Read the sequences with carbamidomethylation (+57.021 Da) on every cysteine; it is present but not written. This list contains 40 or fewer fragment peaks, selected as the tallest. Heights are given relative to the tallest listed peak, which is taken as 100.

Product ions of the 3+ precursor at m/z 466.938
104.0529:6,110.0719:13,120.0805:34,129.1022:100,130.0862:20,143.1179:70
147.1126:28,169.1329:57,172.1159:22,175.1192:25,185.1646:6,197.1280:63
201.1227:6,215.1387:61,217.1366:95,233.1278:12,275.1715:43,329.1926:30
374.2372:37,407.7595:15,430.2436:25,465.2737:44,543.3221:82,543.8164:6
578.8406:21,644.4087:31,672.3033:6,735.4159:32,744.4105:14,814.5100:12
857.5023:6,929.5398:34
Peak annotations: 147.1126 = y1 +K | 644.4087 = y5 | 814.5100 = y7 +GL | 407.7595 = y7²⁺ | 929.5398 = y8 +D | 465.2737 = y8²⁺ | 543.3221 = y10²⁺ +GV | 578.8406 = y11²⁺ +A | 129.1022 = y1-H2O | 130.0862 = y1-NH3 | 215.1387 = a2
First choice: ELAGVDGLDLLRK
Conf.: almost certain, 99%
Modifications: none | Calculated monoisotopic mass: 1397.7878 Da | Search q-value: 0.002 | From protein: Response regulator (PP_0215, Q88RB8) | Protein's organism: Pseudomonas putida | Measured neutral mass: 1397.792 Da | Residues whose order the peaks leave open: E1-L2, G4-V5, G7-L8, D9-R12

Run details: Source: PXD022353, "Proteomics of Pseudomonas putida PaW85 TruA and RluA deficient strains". Organism of origin: Pseudomonas putida KT2440. Experimental condition: strain: PaW85 (KT2440 isogenic); material: whole cells; genotype: rluA deletion; medium: M9 glucose + casamino acids; time: mid-log phase. The proteins underwent trypsin digestion. Run on LTQ Orbitrap XL.